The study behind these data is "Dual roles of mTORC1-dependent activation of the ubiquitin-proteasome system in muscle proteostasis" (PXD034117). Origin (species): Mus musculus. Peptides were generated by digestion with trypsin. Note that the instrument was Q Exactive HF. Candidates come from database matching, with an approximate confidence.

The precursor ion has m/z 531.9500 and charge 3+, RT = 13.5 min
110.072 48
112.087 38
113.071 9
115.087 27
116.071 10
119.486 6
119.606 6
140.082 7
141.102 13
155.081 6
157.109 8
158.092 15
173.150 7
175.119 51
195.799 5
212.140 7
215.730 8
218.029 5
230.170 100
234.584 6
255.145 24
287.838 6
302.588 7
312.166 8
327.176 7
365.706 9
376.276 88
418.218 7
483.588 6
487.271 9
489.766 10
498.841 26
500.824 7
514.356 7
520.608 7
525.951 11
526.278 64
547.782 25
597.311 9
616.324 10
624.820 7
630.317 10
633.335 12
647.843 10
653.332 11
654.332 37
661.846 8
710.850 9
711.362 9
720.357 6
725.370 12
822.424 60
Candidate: (tmt)-DRDRPAGGGPGGPR - 0.90
Theoretical neutral mass: 1592.8334 Da | Error: -3.3 ppm | Explained intensity: 57% | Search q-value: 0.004 | Protein's organism: Mus musculus | Residues the ladder does not order: D1-D3, G8-G11
Peak assignments:
110.072 48 n/a
112.087 38 R-NH3 immonium
113.071 9 n/a
115.087 27 n/a
116.071 10 n/a
119.486 6 n/a
119.606 6 n/a
140.082 7 n/a
141.102 13 n/a
155.081 6 int(GP)
157.109 8 y1-H2O
158.092 15 y1-NH3
173.150 7 n/a
175.119 51 y1
195.799 5 n/a
212.140 7 n/a
215.730 8 n/a
218.029 5 n/a
230.170 100 tag ion
234.584 6 n/a
255.145 24 y2-NH3
287.838 6 n/a
302.588 7 n/a
312.166 8 y3-NH3
327.176 7 n/a
365.706 9 n/a
376.276 88 n/a
418.218 7 n/a
483.588 6 n/a
487.271 9 n/a
489.766 10 y11^2
498.841 26 n/a
500.824 7 n/a
514.356 7 n/a
520.608 7 n/a
525.951 11 precursor-H2O^3
526.278 64 precursor-NH3^3
547.782 25 b9-NH3^2
597.311 9 y7
616.324 10 b3
624.820 7 b11-NH3^2
630.317 10 n/a
633.335 12 b11^2
647.843 10 n/a
653.332 11 b12-NH3^2
654.332 37 y8
661.846 8 b12^2
710.850 9 n/a
711.362 9 n/a
720.357 6 n/a
725.370 12 y9
822.424 60 y10